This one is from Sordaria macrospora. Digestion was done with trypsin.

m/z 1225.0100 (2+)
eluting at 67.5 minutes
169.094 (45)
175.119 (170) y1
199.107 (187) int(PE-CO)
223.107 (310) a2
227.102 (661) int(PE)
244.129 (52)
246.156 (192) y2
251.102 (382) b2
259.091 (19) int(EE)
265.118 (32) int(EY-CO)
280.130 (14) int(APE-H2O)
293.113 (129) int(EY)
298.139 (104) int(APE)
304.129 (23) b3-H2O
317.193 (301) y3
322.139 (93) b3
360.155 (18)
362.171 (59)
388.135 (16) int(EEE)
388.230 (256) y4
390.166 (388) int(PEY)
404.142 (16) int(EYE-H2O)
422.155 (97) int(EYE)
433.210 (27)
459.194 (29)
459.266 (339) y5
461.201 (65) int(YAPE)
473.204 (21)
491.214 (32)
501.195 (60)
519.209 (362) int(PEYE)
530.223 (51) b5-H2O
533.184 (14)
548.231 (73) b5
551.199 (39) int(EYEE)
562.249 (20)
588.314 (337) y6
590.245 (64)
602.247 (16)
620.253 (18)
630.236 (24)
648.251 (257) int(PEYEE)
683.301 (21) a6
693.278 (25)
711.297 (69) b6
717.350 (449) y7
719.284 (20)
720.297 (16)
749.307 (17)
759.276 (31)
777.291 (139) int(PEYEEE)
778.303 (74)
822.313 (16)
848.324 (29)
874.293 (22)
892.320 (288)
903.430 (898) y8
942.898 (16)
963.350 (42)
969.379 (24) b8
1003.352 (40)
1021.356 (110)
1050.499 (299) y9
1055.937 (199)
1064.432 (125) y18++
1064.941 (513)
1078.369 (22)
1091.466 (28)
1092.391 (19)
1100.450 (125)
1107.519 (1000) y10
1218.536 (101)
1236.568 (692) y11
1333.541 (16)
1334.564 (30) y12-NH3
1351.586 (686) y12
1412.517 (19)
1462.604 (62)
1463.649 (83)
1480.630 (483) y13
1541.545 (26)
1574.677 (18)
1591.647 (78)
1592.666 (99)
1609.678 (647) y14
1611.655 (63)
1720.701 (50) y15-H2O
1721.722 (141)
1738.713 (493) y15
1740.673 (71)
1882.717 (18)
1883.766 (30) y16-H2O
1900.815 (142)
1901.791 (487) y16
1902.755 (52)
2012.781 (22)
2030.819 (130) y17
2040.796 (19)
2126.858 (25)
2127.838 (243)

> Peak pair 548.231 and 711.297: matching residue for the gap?
The step is 163.066; tyrosine (Y) has residue mass 163.063 and matches it.

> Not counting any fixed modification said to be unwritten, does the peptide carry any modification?
Modifications to report: none.

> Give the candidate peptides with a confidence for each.
1) SYAPEYEEEDEGFWEEAAAAR (0.99)

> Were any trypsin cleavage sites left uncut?
No.

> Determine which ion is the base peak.
The peak at m/z 1107.519 comes from y10, that is, the last 10 residues (GFWEEAAAAR), charge 1+.

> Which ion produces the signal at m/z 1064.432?
It is y18++ at m/z 1064.432: the last 18 residues (PEYEEEDEGFWEEAAAAR), charge 2+.